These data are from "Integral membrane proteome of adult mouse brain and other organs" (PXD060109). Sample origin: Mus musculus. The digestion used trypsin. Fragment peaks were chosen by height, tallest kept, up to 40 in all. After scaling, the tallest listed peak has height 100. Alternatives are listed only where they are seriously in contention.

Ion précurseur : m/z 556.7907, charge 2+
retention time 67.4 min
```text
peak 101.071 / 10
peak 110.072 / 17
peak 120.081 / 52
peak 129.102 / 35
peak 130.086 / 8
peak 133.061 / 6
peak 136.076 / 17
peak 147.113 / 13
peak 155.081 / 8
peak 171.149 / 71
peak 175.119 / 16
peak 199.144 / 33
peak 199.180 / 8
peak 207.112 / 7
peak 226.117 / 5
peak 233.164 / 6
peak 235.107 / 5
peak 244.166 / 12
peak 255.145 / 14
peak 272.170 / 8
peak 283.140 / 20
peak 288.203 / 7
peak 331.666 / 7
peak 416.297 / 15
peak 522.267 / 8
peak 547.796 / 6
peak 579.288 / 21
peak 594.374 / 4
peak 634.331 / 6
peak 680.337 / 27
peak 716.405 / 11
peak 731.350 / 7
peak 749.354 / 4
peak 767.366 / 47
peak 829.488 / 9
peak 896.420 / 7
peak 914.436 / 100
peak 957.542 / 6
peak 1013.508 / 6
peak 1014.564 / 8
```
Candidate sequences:
  VVFSTGSYPR, probability 99%
Mods: none
Formula: C51H77N13O15
Monoisotopic mass: 1111.5662 Da
Precursor mass error: +0.6 ppm
Matched intensity: 66%
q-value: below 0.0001
Measured neutral mass: 1111.567 Da
Peak identities:
  120.081 imm(F)
  136.076 imm(Y)
  171.149 a2
  175.119 y1
  199.144 b2
  207.112 internal FS-CO
  235.107 internal FS
  255.145 y2-NH3
  272.170 y2
  331.666 y6-H2O²⁺
  522.267 y4
  579.288 y5
  680.337 y6
  749.354 y7-H2O
  767.366 y7
  896.420 y8-H2O
  914.436 y8
  1013.508 y9